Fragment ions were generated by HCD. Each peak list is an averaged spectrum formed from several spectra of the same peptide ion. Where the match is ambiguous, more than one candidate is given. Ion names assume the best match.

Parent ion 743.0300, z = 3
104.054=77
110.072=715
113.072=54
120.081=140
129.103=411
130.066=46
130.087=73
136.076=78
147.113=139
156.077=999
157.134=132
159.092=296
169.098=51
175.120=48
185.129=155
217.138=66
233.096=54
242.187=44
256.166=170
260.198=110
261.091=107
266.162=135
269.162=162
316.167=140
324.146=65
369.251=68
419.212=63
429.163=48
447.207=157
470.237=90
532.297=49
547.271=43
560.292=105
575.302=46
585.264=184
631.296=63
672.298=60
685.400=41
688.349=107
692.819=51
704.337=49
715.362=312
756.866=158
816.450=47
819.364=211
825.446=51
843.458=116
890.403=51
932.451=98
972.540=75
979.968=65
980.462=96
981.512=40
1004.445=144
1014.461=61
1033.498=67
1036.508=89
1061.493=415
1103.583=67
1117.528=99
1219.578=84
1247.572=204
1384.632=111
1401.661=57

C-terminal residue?
Histidine [H].

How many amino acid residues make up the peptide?
Number of residues: 18.

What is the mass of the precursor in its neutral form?
First m/z − 1.00728, then × 3: 2226.068 Da.

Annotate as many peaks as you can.
156.077 is y1 | 269.162 is y2 | 547.271 is y4 | 715.362 is y6 | 843.458 is y7 | 470.237 is b4 | 585.264 is b5 | 672.298 is b6 | 819.364 is b7 | 932.451 is b8 | 1061.493 is b9 | 1247.572 is b10 | 1384.632 is b11 | 692.819 is b11^2 | 756.866 is b12^2 | 979.968 is b16^2 | 1036.508 is b17^2 | 1033.498 is a9 | 1219.578 is a10 | 169.098 is internal PA | 266.162 is internal HK | 316.167 is internal PAF | 324.146 is internal WH | 429.163 is internal TPDD | 447.207 is internal PAFM | 560.292 is internal PAFML | 104.054 is imm(M) | 110.072 is imm(H) | 120.081 is imm(F) | 159.092 is imm(W) | 980.462 is b16^2+i

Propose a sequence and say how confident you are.
RTPDDSFLEWHKPAFMLH
Estimated probability: 99%

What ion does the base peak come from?
m/z 156.077 = y1; the last residue (H), charge 1+.